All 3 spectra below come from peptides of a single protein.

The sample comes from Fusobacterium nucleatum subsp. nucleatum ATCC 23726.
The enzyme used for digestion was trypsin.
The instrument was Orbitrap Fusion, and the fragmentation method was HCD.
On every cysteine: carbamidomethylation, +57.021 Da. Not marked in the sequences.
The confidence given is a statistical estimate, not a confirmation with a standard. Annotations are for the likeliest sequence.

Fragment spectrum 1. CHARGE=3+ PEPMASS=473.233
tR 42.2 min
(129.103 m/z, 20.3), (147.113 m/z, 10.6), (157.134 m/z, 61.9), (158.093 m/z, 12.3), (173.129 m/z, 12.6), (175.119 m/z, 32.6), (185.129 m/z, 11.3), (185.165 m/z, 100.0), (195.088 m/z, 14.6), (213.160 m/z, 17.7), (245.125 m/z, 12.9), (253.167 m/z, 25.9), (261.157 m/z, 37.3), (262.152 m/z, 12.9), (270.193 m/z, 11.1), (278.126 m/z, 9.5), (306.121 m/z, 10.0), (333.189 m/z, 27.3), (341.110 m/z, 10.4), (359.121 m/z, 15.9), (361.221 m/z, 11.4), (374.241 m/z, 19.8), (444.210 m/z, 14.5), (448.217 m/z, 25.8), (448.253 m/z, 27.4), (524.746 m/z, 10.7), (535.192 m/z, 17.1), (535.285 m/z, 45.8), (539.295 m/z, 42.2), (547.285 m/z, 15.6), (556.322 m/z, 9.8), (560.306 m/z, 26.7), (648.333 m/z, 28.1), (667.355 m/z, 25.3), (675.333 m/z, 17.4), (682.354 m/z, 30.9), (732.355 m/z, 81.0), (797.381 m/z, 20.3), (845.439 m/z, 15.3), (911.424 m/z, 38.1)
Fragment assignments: 175.12 [y1 +R], 262.15 [y2 +S], 361.22 [y3 +V], 448.25 [y4 +S], 535.29 [y5 +S], 682.35 [y6 +F], 797.38 [y7 +D], 911.42 [y8 +N], 524.75 [y9²⁺ +H], 185.13 [b2 +AL], 158.09 [y1-NH3], 245.13 [y2-NH3], 157.13 [a2]
Hits:
- ALQGHNDFSSVSR (99%)
Further peaks fit a co-eluting peptide: LRPGDQVTVDSAR, 3+, precursor 471.92. Ions: 270.19 [b2], 333.19 [y3], 448.22 [y4], 539.30 [b5], 547.29 [y5], 648.33 [y6], 667.36 [b6]

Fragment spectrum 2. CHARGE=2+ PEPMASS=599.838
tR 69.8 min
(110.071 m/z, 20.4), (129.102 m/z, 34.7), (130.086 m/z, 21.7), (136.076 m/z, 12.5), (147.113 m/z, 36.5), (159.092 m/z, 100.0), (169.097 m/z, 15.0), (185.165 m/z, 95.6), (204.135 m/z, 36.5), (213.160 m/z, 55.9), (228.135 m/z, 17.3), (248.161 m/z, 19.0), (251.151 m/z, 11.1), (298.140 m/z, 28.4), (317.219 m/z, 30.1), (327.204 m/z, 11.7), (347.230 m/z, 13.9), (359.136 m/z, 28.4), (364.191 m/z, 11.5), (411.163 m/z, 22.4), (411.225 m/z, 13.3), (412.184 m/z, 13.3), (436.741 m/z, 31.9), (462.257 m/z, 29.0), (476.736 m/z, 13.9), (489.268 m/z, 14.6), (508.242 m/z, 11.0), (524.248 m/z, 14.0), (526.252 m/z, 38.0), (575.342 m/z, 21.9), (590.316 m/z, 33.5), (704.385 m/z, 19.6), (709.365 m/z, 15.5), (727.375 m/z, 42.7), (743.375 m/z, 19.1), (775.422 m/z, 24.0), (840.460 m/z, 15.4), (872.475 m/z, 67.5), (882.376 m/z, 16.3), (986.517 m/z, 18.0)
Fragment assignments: 147.11 [y1 +K], 248.16 [y2 +T], 347.23 [y3 +V], 462.26 [y4 +D], 575.34 [y5 +I], 704.39 [y6 +E], 775.42 [y7 +A], 872.48 [y8 +P], 436.74 [y8²⁺], 986.52 [y9 +N], 213.16 [b2 +VL], 327.20 [b3 +N], 129.10 [y1-H2O], 130.09 [y1-NH3], 185.17 [a2], 169.10 [internal PA], 228.14 [internal LN], 298.14 [internal PAE], 411.23 [internal PAEI], 412.18 [internal NPAE], 526.25 [internal PAEID]
Hits:
- VLNPAEIDVTK (99%)

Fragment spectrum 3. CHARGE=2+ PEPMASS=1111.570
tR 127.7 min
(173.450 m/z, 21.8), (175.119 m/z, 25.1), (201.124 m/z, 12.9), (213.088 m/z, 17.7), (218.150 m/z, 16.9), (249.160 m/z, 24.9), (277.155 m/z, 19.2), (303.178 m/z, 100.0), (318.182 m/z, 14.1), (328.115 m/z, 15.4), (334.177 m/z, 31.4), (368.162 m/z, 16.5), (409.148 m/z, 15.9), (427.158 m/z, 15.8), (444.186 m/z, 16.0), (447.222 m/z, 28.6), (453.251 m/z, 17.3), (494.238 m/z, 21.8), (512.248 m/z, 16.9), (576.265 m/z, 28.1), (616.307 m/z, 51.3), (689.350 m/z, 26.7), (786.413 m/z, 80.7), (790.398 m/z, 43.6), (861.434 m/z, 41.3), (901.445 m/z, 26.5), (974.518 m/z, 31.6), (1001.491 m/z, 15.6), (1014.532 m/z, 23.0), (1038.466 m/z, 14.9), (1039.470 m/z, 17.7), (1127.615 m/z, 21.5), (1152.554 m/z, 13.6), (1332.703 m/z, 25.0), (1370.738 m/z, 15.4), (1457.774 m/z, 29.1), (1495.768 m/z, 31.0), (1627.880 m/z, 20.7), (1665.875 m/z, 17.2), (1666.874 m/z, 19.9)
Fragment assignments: 218.15 [y2 +AK], 447.22 [y4 +ND], 576.27 [y5 +E], 689.35 [y6 +I], 790.40 [y7 +T], 861.43 [y8 +A], 974.52 [y9 +L], 1332.70 [y13], 1495.77 [y14 +Y], 1665.88 [y16 +GI], 444.19 [b5], 201.12 [y2-NH3], 427.16 [b5-NH3], 334.18 [internal GIY], 1666.87 [y16 isotope]
Hits:
- AGNNSIGIYGSTILATIENDAK (99%)

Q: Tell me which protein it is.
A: Autotransporter beta-domain protein (HMPREF0397_1159, D5RD74).